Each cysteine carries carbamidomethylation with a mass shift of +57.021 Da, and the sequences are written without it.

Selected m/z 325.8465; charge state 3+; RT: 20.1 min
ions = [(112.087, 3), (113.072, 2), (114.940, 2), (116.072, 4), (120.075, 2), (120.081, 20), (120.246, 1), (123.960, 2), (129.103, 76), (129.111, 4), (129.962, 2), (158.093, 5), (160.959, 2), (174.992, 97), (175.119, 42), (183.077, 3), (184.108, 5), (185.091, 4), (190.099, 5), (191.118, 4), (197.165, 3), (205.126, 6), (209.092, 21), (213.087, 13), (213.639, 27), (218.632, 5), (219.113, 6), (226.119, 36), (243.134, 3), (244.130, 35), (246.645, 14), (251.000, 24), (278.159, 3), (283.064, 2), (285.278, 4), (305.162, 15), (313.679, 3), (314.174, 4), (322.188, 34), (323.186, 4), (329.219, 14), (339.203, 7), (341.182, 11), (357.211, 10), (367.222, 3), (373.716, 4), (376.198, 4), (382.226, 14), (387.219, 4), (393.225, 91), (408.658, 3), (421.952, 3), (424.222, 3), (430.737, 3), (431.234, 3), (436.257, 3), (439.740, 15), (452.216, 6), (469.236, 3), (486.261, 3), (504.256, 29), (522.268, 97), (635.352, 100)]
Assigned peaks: 175.12 [y1+ +R], 322.19 [y2+ +F], 393.23 [y3+ +A], 522.27 [y4+ +E], 635.35 [y5+ +I], 382.23 [y6++ +K], 439.74 [y7++ +D], 213.09 [b2+ +PD], 341.18 [b3+ +K], 158.09 [y1-NH3+], 305.16 [y2-NH3+], 376.20 [y3-NH3+], 504.26 [y4-H2O+], 373.72 [y6-NH3++], 430.74 [y7-H2O++], 436.26 [b4-H2O+], 218.63 [b4-H2O++], 185.09 [a2+], 191.12 [AF-CO internal], 219.11 [AF internal], 243.13 [IE internal], 244.13 [DK internal], 357.21 [DKI internal], 112.09 [immonium R-NH3], 120.08 [immonium F]
Sequence: PDKIEAFR
How sure: 99%
Formula: C44H70N12O13; Theoretical neutral mass: 974.5185 Da; Bonds covered: 7 of 7; Protein's organism: Homo sapiens; Residues whose order the peaks leave open: none

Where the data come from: The sample originates from Homo sapiens. How were the ions fragmented? By HCD.